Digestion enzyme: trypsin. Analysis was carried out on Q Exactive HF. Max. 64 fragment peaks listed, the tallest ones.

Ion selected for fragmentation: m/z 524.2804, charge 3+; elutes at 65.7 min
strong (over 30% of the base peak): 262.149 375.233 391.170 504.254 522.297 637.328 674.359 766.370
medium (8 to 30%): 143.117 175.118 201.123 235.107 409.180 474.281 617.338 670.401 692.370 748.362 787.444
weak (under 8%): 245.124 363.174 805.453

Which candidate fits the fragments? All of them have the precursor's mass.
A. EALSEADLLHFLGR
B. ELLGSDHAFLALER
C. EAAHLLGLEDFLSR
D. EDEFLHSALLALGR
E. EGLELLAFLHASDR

Pick C, EAAHLLGLEDFLSR.

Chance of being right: 0.99
What each peak is:
mz,ion
175.118,y1
201.123,internal LS
245.124,y2-NH3
262.149,y2
375.233,y3
391.170,b4-H2O
409.180,b4
504.254,b5-H2O
522.297,y4
617.338,b6-H2O
637.328,y5
674.359,b7-H2O
692.370,b7
748.362,y6-H2O
766.370,y6
787.444,b8-H2O
805.453,b8